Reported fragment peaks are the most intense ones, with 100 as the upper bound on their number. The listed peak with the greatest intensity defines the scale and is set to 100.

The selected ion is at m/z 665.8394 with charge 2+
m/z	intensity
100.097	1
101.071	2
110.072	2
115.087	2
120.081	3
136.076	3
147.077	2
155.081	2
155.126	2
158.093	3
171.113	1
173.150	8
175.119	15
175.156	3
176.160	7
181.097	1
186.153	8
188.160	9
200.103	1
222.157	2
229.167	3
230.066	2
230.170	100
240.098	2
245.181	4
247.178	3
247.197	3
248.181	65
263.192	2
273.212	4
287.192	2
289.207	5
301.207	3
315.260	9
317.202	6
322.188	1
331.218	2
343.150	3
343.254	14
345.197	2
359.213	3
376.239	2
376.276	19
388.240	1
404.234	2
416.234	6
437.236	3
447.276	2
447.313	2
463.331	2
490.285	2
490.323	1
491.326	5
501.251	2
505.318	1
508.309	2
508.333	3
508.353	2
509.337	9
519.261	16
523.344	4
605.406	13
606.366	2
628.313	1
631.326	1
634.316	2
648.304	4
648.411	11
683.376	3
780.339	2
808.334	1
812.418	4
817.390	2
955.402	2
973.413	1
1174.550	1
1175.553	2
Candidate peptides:
1. (+229.16)-SSDEC(+57.02)FK(+229.16): high, 99%
Modifications: a TMT 6/10/11-plex tag on the N-terminus, carbamidomethylation on C5 and a TMT 6/10/11-plex tag on K7
Elemental formula: C51[13C]8H93N11[15N]2O19S
Monoisotopic mass: 1329.6640 Da
Precursor mass error: +0.1 ppm
Precursor neutral mass: 1329.664 Da
Order taken from the database: none
Matched peaks: 120.081 Imm-F, 230.170 cleaved tag, 289.207 a1, 317.202 b1, 376.239 a2, 376.276 y1, 404.234 b2, 501.251 b3-H2O, 519.261 b3, 523.344 y2, 648.304 b4, 683.376 y3, 780.339 a5, 808.334 b5, 812.418 y4, 955.402 b6

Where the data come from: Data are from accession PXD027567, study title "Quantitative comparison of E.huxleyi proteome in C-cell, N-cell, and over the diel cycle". Source organism: Emiliania huxleyi. Enzyme: trypsin. Run on Q Exactive HF, fragmented with HCD.